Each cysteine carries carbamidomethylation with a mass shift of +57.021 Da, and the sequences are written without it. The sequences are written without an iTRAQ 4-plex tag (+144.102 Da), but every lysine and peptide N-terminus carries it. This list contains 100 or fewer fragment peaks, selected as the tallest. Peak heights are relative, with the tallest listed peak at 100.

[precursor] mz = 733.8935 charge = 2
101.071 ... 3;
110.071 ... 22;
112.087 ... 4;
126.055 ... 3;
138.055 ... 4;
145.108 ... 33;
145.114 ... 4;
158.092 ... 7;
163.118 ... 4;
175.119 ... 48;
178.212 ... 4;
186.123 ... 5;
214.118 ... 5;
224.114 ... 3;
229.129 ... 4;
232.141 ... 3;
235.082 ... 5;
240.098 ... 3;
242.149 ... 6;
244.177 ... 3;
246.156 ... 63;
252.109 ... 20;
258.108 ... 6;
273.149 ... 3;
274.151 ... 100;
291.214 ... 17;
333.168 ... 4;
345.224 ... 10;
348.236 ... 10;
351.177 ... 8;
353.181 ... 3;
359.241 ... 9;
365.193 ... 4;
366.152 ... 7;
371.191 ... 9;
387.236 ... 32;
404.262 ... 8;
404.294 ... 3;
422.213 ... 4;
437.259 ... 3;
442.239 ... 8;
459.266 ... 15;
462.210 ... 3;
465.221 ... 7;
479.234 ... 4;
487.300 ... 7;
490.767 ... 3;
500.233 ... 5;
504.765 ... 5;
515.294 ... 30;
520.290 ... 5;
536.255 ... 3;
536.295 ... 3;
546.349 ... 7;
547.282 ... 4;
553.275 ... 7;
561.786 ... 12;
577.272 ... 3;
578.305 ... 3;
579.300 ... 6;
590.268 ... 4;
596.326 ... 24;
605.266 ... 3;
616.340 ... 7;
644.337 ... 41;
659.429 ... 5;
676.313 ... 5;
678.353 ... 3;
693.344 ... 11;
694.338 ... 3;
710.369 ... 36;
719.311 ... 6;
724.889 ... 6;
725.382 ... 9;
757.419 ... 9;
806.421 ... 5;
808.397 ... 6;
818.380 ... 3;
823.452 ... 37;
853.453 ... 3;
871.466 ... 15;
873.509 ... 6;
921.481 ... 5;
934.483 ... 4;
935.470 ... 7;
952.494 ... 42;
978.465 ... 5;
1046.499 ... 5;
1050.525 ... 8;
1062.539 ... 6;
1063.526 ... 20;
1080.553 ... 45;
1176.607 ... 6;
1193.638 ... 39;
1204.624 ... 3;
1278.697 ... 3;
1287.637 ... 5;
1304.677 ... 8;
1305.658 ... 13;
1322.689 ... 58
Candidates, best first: {"EIQEINHNVAR": 0.99}
Modified residues: only the fixed ones | Molecular formula: C59[13C]3H103N20[15N]O20 | Calculated mass: 1465.7759 Da | Error: -2.4 ppm | Intensity explained: 76% | Backbone bonds with an ion: 10 of 10 | From protein: Tektin-1 (Tekt1, Q9DAJ2) | Residues: 340-350 | Order not fixed by the main ion series: none
Assigned peaks: 101.07 = imm. Q, 110.07 = imm. H, 112.09 = imm. R-17, 145.11 = intact tag, 158.09 = y1-17, 175.12 = y1, 186.12 = internal-NV-28, 214.12 = internal-NV, 224.11 = internal-NH-28, 229.13 = y2-17, 240.10 = internal-QE-18, 242.15 = internal-IQ, 246.16 = y2, 252.11 = internal-NH, 258.11 = internal-QE, 274.15 = b1, 345.22 = y3, 351.18 = internal-HNV, 353.18 = internal-IQE-18, 359.24 = a2, 365.19 = internal-INH, 366.15 = internal-NHN, 371.19 = internal-IQE, 387.24 = b2, 422.21 = internal-HNVA, 442.24 = y4-17, 459.27 = y4, 465.22 = internal-NHNV, 479.23 = internal-INHN, 487.30 = a3, 504.77 = b7^2, 515.29 = b3, 553.28 = b8-17^2, 561.79 = b8^2, 579.30 = y5-17, 596.33 = y5, 616.34 = a4, 644.34 = b4, 693.34 = y6-17, 710.37 = y6, 724.89 = precursor-18^2, 725.38 = precursor-17^2, 757.42 = b5, 806.42 = y7-17, 823.45 = y7, 853.45 = b6-18, 871.47 = b6, 934.48 = y8-18, 935.47 = y8-17, 952.49 = y8, 1062.54 = y9-18, 1063.53 = y9-17, 1080.55 = y9, 1176.61 = y10-17, 1193.64 = y10

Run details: Species of origin: Mus musculus. Enzyme: trypsin. For these measurements the instrument was Q Exactive.